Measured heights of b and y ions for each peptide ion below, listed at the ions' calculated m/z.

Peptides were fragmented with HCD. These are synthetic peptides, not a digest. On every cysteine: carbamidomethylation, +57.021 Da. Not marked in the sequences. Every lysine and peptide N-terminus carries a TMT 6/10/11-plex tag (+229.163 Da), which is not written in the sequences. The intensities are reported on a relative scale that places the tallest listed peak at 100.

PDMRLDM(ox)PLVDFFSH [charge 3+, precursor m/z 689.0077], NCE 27
156.077 100 y1
243.109 43 y2
442.250 43 b2
479.255 43 b6^2
537.246 14 y4
764.889 57 b11^2
812.387 29 y13^2
838.423 43 b12^2
911.957 57 b13^2
955.473 71 b14^2

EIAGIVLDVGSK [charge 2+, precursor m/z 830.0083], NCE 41
359.213 100 b1
376.276 22 y1
463.308 15 y2
472.297 44 b2
520.329 37 y3
530.334 1 y8^2
543.334 35 b3
600.355 73 b4
619.398 48 y4
713.440 45 b5
734.425 18 y5
812.508 24 b6
847.509 15 y6
925.592 6 b7
946.577 12 y7
1040.619 22 b8
1059.661 2 y8
1116.683 6 y9
1139.687 2 b9
1187.720 5 y10
1196.709 1 b10
1300.804 2 y11

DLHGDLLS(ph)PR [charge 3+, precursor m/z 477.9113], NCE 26
175.119 16 y1
272.172 84 y2
298.174 36 b3^2
326.684 13 b4^2
345.197 27 b1
384.198 100 b5^2
439.170 2 y3
440.740 29 b6^2
458.281 41 b2
487.726 2 y8^2
497.282 1 b7^2
544.268 2 y9^2
552.254 2 y4
595.340 5 b3
665.338 3 y5
767.389 4 b5
780.365 2 y6
837.387 6 y7
880.473 1 b6

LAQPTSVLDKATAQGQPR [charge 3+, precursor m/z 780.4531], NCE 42
175.119 20 y1
272.172 30 y2
343.254 97 b1
400.230 4 y3
414.291 100 b2
457.252 15 y4
542.350 88 b3
585.310 8 y5
593.349 45 y9^2
639.403 1 b4
650.862 4 y10^2
656.347 11 y6
707.404 4 y11^2
740.450 6 b5
756.464 4 b10^2
756.938 5 y12^2
757.395 12 y7
791.982 4 b11^2
800.454 4 y13^2
827.482 11 b6
828.432 14 y8
842.506 4 b12^2
850.978 3 y14^2
878.024 3 b13^2
899.505 12 y15^2
926.551 5 b7
970.565 5 b15^2
999.052 1 y17^2
1039.635 2 b8
1154.662 6 b9
1185.690 10 y9
1300.717 5 y10
1413.801 4 y11
1512.870 1 y12
1599.902 2 y13

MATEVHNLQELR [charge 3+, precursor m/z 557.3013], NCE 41
175.119 28 y1
288.203 34 y2
361.211 16 b1
417.246 6 y3
432.248 23 b2
449.736 12 b6^2
455.249 6 y7^2
506.758 13 b7^2
533.295 34 b3
545.304 13 y4
563.300 4 b8^2
658.388 23 y5
662.338 100 b4
761.406 35 b5
772.431 41 y6
909.490 11 y7
1008.559 2 y8

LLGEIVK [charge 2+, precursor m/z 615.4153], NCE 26
343.254 94 b1
376.276 58 y1
456.338 81 b2
475.344 46 y2
513.360 19 b3
588.428 44 y3
642.402 48 b4
717.471 16 y4
755.486 40 b5
774.492 90 y5
854.555 41 b6
887.576 100 y6

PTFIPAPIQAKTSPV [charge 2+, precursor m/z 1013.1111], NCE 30
428.271 11 b2
575.339 52 b3
688.423 100 b4
760.477 7 y5
812.005 19 b11^2
831.514 7 y6
856.513 11 b6
862.529 19 b12^2
906.045 37 b13^2
959.572 4 y7
1169.709 15 y9
1337.799 59 y11
1450.883 4 y12

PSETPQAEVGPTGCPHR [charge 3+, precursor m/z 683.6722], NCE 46
175.119 29 y1
312.178 3 y2
409.231 17 y3
412.695 2 y7^2
414.255 14 b2
543.298 60 b3
569.261 5 y4
644.345 100 b4
727.330 15 y6
741.398 2 b5
824.383 13 y7
869.457 18 b6
881.405 28 y8
940.494 8 b7
980.473 8 y9
1069.536 6 b8
1109.516 3 y10
1180.553 2 y11

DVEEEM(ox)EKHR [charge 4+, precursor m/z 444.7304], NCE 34
156.593 4 y2^2
175.119 17 y1
312.178 9 y2
315.843 4 y5^3
335.222 15 y3^2
345.197 70 b1
358.857 3 y6^3
399.743 27 y4^2
401.871 1 y7^3
444.266 100 b2
473.261 36 y5^2
537.782 36 y6^2
573.308 51 b3
602.303 33 y7^2
666.824 4 y8^2
702.351 17 b4
831.393 3 b5